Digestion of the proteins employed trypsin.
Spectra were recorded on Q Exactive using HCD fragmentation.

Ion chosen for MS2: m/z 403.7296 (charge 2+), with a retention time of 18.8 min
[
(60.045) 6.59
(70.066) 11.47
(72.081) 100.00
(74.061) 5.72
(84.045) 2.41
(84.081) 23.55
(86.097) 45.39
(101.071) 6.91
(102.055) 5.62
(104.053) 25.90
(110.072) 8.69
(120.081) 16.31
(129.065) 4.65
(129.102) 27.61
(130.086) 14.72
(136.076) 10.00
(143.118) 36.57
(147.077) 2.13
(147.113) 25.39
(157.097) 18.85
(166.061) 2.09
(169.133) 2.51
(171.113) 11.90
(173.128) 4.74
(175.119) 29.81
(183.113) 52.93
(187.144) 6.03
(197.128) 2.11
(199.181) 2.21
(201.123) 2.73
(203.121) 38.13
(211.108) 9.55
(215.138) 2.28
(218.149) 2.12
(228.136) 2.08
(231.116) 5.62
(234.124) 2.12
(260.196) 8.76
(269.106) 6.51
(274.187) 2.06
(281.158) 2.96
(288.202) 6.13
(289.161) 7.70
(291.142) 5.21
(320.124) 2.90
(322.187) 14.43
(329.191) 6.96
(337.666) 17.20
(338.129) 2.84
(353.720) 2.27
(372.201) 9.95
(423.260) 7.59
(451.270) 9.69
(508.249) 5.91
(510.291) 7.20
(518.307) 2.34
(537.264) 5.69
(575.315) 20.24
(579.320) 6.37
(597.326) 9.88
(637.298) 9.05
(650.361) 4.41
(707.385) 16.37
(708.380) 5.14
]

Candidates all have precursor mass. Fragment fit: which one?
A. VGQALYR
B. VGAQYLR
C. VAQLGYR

B, which is VGAQYLR. Matched ions (b and y): 5 for A, 8 for B and 3 for C.

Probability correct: 99%
Annotated peaks: 72.081 imm(V) | 84.045 imm(Q-NH3) | 86.097 imm(L/I) | 101.071 imm(Q) | 129.102 a(2) | 136.076 imm(Y) | 157.097 b(2) | 175.119 y(1) | 228.136 b(3) | 288.202 y(2) | 451.270 y(3) | 579.320 y(4) | 650.361 y(5) | 707.385 y(6)